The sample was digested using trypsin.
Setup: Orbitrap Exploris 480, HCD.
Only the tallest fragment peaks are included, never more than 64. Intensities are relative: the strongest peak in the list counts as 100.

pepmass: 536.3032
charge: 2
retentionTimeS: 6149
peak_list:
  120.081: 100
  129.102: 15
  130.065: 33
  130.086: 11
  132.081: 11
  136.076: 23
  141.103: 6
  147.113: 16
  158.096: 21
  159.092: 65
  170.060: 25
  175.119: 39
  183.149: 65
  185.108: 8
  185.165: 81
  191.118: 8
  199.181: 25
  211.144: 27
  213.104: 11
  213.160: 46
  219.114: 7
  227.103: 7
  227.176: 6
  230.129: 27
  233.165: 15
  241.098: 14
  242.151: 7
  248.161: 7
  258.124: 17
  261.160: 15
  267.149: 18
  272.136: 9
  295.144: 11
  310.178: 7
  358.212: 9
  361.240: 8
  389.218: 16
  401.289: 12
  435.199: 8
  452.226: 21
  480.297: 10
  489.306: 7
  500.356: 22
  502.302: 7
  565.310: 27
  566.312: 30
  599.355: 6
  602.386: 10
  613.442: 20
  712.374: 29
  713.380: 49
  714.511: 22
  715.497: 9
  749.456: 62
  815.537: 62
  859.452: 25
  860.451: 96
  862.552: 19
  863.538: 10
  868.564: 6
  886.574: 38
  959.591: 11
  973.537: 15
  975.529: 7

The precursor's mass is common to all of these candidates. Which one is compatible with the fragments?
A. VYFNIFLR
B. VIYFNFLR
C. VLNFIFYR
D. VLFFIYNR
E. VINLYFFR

Choice D (VLFFIYNR). Matching b and y ions: 1 for A, 3 for B, 3 for C, 6 for D and 3 for E.

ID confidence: high
Annotated peaks:
imm. F: 120.08
imm. Y: 136.08
y1+: 175.12
a2+: 185.17
b2+: 213.16
y2-NH3+: 272.14
y3-NH3+: 435.20
y3+: 452.23
y4+: 565.31
y5+: 712.37
y6+: 859.45